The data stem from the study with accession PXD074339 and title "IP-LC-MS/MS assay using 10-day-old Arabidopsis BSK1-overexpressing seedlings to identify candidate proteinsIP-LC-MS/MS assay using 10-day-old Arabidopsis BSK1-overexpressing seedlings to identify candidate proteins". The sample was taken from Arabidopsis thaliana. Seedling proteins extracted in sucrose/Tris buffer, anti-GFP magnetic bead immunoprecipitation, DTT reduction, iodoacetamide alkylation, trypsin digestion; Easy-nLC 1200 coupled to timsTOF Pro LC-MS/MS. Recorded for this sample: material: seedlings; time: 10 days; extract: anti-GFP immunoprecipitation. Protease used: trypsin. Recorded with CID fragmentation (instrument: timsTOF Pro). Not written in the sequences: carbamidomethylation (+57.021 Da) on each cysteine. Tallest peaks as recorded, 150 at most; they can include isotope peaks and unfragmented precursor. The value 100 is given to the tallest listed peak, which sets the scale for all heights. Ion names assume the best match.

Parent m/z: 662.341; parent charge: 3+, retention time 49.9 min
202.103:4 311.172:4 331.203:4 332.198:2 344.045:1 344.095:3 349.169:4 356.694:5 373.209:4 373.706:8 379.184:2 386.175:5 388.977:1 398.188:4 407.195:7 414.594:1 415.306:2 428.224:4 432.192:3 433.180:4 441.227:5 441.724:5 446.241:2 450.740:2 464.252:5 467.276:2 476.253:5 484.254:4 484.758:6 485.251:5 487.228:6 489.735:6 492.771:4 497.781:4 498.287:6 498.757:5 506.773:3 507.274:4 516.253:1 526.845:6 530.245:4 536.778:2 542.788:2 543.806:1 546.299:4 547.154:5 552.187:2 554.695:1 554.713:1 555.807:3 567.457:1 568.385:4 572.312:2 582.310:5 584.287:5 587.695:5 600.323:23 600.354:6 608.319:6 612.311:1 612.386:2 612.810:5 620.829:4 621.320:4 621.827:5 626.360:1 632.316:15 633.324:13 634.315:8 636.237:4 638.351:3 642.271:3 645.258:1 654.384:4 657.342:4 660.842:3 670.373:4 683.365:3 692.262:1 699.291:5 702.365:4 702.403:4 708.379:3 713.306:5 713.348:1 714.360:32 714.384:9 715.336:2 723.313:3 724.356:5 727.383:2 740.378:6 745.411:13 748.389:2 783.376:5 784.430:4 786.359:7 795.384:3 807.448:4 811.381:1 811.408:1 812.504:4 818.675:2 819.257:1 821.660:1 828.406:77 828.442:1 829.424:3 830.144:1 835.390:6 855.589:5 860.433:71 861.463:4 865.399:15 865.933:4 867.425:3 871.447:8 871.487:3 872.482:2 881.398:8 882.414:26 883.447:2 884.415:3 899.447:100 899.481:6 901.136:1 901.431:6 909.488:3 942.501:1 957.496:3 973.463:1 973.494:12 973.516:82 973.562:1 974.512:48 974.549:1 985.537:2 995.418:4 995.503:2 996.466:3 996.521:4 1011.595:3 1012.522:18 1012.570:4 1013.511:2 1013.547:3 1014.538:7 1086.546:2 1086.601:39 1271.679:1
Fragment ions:
331.203	y3 +SPK
632.316	y5 +WD
745.411	y6 +L
373.209	y6²⁺
860.433	y7 +D
973.516	y8 +L
1086.601	y9 +I
543.806	y9²⁺
1271.679	y11 +NA
600.323	b5
714.360	b6 +N
828.406	b7 +N
899.447	b8 +A
1012.522	b9 +I
506.773	b9²⁺
620.829	b11²⁺ +LD
871.447	b15²⁺
428.224	y4-H2O
727.383	y6-H2O
582.310	b5-H2O
349.169	b6-NH3²⁺
811.381	b7-NH3
882.414	b8-NH3
441.227	b8-H2O²⁺
995.503	b9-NH3
612.311	b11-NH3²⁺
441.724	b8-H2O²⁺ 13C
974.512	y8 13C
Sequences that fit: {"IRNDTNNAILDLWDSPK": 0.90}
Modifications: none; Elemental formula: C86H137N25O29; Intensity explained: 57%; Neutral mass: 1984.001 Da